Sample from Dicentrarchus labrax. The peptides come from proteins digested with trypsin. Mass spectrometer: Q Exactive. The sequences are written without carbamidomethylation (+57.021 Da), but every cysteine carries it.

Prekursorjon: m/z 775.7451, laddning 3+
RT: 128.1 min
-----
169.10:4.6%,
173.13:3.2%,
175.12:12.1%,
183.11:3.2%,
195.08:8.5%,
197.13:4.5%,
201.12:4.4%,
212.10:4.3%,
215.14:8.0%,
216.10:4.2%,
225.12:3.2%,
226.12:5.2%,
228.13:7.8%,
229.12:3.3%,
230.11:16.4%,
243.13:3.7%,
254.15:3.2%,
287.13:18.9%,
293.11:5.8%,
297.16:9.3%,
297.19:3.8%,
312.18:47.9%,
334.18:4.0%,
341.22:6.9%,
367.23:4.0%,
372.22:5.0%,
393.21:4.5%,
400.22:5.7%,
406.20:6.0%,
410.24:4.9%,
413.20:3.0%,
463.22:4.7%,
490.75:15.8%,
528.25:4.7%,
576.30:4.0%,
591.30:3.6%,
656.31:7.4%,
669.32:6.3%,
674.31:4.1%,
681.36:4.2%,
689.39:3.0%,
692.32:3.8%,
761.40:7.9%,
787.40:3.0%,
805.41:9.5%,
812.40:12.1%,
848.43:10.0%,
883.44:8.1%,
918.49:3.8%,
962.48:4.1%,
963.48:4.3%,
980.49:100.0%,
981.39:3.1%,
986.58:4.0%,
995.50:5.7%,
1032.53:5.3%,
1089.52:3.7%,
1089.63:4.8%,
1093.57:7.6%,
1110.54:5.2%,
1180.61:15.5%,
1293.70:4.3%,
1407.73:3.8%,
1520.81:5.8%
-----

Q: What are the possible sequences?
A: TQGLYEILNLSIPAGVQTDHR
Probability: 99%
Next best: none in contention

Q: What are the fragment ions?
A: internal-PA (169.10); internal-LS-CO (173.13); y1 (175.12); internal-LS-H2O (183.11); internal-LS (201.12); b2-H2O (212.10); internal-EI-CO (215.14); internal-EI-H2O (225.12); internal-PAG (226.12); internal-LN (228.13); b2 (230.11); internal-EI (243.13); b3 (287.13); internal-YE (293.11); y2 (312.18); internal-GLY (334.18); internal-ILN (341.22); a4 (372.22); b4 (400.22); internal-LYE (406.20); internal-GLYE (463.22); y9^2 (490.75); y4 (528.25); y5 (656.31); b6-H2O (674.31); b6 (692.32); b7-H2O (787.40); b7 (805.41); y7 (812.40); y8 (883.44); b8 (918.49); y9-H2O (962.48); y9-H2O+i (963.48); y9 (980.49); b9 (1032.53); y10 (1093.57); y11 (1180.61); y12 (1293.70); y13 (1407.73); y14 (1520.81)

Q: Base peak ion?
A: For m/z 980.49, the assignment is y9: the last 9 residues (PAGVQTDHR), charge 1+.

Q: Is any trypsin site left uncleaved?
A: No.

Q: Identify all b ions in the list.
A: b2, b3, b4, b6, b7, b8 and b9.

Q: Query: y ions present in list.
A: y1, y2, y4, y5, y7, y8, y9, y10, y11, y12, y13 and y14.